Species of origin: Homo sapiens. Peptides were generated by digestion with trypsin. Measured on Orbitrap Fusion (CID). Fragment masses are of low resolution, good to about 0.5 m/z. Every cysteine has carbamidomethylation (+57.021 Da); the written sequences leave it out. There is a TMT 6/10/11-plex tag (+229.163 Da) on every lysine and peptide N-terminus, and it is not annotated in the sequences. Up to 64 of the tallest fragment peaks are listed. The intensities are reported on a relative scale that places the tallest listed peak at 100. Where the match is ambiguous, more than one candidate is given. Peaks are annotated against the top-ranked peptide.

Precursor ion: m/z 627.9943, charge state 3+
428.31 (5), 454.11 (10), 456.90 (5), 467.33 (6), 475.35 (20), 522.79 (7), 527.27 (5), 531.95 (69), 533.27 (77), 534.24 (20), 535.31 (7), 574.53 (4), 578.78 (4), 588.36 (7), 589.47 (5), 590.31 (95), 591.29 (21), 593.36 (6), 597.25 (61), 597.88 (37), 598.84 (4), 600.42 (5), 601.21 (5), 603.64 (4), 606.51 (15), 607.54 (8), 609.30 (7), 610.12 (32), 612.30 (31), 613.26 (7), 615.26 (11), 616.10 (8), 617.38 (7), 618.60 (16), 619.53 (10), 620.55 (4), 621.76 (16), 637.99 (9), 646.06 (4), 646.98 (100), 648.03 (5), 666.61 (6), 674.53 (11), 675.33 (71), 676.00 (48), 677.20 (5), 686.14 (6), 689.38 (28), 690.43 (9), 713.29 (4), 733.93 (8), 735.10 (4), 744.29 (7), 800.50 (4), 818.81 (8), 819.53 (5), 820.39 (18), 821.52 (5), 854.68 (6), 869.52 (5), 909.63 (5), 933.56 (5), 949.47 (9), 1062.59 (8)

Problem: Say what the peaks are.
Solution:
533.27,y4
590.31,y5
689.38,y6
820.39,y7
933.56,y8
467.33,y8^2
676.00,y13^2
949.47,b9
475.35,b9^2
1062.59,b10
531.95,b10^2
597.25,b11^2
646.98,b12^2
675.33,b13^2
637.99,b12-18^2
534.24,y4 13C
591.29,y5 13C
690.43,y6 13C
821.52,y7 13C

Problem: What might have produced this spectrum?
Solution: GTGSSSSGVLMVGPNFR [0.99]

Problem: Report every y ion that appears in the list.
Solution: y4, y5, y6, y7, y8 and y13.

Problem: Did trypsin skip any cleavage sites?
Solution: No.

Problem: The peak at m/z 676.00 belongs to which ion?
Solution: mz=676.00; ion=y13^2; description=the last 13 residues (SSSGVLMVGPNFR), charge 2+

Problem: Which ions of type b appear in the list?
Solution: b9, b10, b11, b12 and b13.